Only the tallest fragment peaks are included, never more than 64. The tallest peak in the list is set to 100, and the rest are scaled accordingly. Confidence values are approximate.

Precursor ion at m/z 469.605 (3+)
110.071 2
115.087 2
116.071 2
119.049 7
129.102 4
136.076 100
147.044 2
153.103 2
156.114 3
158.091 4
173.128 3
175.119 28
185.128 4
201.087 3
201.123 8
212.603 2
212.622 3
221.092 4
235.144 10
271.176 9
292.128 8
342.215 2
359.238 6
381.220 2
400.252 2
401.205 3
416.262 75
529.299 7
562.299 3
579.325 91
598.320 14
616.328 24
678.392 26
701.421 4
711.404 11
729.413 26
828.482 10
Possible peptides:
  KSLAESIVYGALR - 50%
  KSIAESIVYGALR - 50%
These differ only by I and L, which have the same mass.
Precursor neutral mass: 1405.793 Da
Marked peaks, taking the likeliest candidate: 136.076 Y immonium, 579.325 y5, 416.262 y4, 175.119 y1, 678.392 y6, 729.413 b7, 616.328 b6, 598.320 b6-18, 711.404 b7-18, 828.482 b8, 271.176 y2-17, 201.123 int(SL), 292.128 int(YGA), 529.299 b5, 359.238 y3, 701.421 a7, 185.128 int(LA), 221.092 int(YG), 158.091 y1-17, 201.087 int(AE), 562.299 y5-17, 173.128 int(SL-28), 401.205 int(SLAE), 342.215 y3-17, 400.252 b4

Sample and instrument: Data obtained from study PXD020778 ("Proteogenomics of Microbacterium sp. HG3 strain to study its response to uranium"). Sample from Microbacterium sp. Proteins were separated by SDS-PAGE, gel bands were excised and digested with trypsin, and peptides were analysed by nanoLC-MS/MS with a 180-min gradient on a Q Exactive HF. The digestion used trypsin. Which instrument? Q Exactive HF.